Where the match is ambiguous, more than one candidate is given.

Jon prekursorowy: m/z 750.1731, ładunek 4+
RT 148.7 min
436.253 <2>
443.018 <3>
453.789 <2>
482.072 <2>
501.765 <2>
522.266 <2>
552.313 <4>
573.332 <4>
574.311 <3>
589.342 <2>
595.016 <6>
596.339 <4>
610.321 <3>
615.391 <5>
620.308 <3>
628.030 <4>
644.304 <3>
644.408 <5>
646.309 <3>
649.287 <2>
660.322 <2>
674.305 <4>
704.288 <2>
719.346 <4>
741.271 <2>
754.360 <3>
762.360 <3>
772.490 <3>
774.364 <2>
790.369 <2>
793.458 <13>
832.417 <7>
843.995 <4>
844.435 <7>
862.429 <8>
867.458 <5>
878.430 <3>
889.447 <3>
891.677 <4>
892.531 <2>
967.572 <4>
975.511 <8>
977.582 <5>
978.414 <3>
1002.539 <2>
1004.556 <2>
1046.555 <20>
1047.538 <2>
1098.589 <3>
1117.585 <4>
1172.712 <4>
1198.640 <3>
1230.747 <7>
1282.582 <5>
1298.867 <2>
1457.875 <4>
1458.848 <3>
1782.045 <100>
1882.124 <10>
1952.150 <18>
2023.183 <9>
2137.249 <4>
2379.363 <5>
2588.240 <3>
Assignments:
y(5)	644.408
y(13)	1457.875
y(14)^2 +Q	793.458
y(16) +PV	1782.045
y(18) +AV	1952.150
y(19) +A	2023.183
y(23)	2379.363
b(9)	862.429
b(10) +L	975.511
b(11) +A	1046.555
b(12) +A	1117.585
y(18)-H2O^2	967.572
b(8)-NH3	774.364
b(13)-H2O	1198.640
internal PVQDLG	610.321
ID: TIIGSFN(deam)GALAAVPVQDLGSTVIKEVLKR - 0.80
Observed mass: 2996.663 Da

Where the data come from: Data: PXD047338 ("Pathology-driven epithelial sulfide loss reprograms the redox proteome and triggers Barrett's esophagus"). Species of origin: Homo sapiens. Sample conditions: material: esophageal biopsy. Enzymatic digestion was performed using trypsin. Spectra from timsTOF Pro 2.